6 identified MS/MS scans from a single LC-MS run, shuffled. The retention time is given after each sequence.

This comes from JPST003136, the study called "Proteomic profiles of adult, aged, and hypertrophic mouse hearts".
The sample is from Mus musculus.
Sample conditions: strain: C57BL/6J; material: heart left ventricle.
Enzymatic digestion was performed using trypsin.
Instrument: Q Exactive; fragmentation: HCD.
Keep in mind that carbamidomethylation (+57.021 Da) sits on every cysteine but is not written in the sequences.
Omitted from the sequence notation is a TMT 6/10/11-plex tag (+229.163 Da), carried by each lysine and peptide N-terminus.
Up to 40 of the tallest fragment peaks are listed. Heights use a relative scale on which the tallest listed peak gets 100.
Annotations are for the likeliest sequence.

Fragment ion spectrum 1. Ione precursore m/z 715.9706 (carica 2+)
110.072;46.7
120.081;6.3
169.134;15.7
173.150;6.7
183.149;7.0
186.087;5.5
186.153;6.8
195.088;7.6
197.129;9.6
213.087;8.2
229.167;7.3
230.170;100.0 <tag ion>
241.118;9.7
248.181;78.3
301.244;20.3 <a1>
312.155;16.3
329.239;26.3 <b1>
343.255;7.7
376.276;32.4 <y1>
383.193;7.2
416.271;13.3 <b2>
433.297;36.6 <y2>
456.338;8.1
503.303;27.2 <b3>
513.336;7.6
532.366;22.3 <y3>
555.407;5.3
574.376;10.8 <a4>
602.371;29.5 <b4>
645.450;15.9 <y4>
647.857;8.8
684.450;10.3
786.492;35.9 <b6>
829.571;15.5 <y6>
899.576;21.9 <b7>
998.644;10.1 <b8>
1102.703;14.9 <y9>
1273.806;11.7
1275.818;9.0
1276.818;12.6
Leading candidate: VSSVLALVGK
Match confidence: near certain
Retention time: 72.4 min

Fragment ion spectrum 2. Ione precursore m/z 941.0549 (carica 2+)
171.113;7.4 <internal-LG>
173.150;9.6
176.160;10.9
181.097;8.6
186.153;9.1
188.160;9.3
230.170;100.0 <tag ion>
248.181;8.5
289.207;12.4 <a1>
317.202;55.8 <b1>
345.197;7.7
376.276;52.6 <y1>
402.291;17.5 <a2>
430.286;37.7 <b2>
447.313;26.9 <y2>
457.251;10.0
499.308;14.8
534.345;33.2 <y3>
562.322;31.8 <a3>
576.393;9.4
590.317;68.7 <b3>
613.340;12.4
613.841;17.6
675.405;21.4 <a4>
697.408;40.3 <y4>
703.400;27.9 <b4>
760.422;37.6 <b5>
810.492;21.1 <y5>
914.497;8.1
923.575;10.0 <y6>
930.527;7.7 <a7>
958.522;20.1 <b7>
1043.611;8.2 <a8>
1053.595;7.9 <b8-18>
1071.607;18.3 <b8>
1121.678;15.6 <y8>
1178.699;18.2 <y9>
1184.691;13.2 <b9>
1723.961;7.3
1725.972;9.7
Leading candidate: SLCLGPTLIYSAK
Match confidence: near certain
Retention time: 67.5 min

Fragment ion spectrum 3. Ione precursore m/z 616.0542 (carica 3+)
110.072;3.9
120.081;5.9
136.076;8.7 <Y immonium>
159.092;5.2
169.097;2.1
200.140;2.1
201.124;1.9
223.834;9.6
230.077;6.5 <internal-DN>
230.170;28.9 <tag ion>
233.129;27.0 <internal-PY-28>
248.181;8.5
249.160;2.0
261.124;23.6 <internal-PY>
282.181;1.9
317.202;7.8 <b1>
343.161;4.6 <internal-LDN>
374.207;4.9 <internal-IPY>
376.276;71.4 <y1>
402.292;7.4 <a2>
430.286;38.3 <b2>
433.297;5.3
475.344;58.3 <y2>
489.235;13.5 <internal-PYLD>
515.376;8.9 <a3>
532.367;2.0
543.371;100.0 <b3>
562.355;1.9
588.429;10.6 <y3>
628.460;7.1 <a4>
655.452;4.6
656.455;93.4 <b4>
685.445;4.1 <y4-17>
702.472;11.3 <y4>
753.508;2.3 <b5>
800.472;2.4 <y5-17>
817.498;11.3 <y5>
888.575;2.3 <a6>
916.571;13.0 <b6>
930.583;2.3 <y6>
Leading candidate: SLLIPYLDNLVK
Match confidence: near certain
Retention time: 85.4 min

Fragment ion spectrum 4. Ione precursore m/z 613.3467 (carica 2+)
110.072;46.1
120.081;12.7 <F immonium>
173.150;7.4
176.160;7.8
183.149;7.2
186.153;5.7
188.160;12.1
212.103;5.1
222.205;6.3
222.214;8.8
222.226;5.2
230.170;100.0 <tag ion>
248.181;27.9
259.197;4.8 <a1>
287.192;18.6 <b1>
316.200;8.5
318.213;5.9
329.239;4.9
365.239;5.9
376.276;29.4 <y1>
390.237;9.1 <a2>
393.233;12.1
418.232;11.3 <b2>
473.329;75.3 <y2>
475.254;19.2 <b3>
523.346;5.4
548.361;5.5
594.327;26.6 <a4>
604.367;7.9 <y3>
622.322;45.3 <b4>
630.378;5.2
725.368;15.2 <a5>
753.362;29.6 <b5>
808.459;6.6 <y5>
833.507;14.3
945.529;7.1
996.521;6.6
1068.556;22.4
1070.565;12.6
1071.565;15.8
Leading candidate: GMGFMPK
Match confidence: near certain
Retention time: 48.6 min

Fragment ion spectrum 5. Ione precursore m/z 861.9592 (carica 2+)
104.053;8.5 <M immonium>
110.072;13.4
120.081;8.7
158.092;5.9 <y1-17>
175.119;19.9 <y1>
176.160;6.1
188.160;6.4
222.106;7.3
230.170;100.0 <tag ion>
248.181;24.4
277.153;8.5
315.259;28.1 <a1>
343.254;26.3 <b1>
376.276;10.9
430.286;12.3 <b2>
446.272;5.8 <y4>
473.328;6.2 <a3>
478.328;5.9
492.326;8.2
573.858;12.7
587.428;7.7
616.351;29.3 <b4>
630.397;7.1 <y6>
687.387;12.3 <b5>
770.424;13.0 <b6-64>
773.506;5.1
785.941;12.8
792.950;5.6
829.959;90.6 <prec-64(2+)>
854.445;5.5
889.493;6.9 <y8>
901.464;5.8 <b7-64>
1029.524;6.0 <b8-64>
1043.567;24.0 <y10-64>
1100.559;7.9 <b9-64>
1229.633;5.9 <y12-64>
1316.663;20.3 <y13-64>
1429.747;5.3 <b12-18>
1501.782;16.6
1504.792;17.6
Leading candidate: ISADAM[+15.9949]MQALLGTR
Match confidence: very likely
Retention time: 62.7 min

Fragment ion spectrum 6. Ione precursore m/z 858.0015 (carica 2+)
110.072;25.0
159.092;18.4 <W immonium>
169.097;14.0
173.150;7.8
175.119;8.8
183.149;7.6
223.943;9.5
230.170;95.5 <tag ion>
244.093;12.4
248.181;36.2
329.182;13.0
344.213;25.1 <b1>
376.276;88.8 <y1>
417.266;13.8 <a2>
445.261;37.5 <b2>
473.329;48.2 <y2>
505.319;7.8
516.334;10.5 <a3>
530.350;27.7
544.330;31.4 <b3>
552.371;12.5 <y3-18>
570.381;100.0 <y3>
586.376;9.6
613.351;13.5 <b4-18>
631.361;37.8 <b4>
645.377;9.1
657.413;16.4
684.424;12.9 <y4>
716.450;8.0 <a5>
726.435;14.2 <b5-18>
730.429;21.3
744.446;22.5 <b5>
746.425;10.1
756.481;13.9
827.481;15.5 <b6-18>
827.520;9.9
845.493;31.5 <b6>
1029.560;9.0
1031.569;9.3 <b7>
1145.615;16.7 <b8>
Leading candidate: NTVSLTWNPPK
Match confidence: near certain
Retention time: 54.5 min